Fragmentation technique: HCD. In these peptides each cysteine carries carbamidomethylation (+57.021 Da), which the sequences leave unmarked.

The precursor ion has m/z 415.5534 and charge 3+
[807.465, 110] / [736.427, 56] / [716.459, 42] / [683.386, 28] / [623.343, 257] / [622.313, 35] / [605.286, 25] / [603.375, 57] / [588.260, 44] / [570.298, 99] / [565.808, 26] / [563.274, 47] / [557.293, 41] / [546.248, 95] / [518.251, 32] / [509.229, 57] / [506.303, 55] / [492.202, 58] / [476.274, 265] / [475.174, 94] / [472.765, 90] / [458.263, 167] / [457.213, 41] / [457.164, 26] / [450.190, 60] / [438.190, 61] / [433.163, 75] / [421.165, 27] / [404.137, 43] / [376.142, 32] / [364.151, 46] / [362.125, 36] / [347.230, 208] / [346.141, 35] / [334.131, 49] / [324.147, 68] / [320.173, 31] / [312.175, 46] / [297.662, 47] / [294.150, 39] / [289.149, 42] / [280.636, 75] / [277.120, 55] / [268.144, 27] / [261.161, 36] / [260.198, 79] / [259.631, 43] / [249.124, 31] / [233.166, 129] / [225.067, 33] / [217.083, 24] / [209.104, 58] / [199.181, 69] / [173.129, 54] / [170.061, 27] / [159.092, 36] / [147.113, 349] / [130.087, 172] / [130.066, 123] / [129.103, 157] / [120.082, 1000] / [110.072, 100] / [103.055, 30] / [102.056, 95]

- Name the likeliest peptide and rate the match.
  NWHALFESIK
Confidence: very strong
Lower-ranked matches: nothing close

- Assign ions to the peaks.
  {"imm. F": 120.082, "y1": 147.113, "y4": 476.274, "y5": 623.343, "y3": 347.230, "y1-NH3": 130.087, "y4-H2O": 458.263, "y1-H2O": 129.103, "internal LF-CO": 233.166, "y7": 807.465, "imm. H": 110.072, "imm. E": 102.056, "y8^2": 472.765, "y2": 260.198, "internal WH": 324.147, "b3": 438.190, "internal HA": 209.104, "b4-NH3": 492.202, "b4": 509.229, "y6": 736.427, "internal FE": 277.120, "internal FES": 364.151, "y5^2": 312.175, "y9-NH3^2": 557.293, "imm. W": 159.092, "internal LF": 261.161, "internal FES-H2O": 346.141, "b5": 622.313, "internal FE-CO": 249.124, "b3-NH3": 421.165, "y9^2": 565.808, "b5-NH3": 605.286, "internal ES": 217.083}

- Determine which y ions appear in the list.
  y1, y2, y3, y4, y5, y6, y7, y8 and y9.

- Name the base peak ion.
  The peak at m/z 120.082 belongs to imm. F, i.e. the immonium ion of phenylalanine.

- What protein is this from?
  Keratinocyte differentiation-associated protein (KRTDAP, P60985), residues 65 to 74.

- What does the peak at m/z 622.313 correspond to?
  The ion observed at m/z 622.313 is b5. It represents the first 5 residues (NWHAL), charge 1+.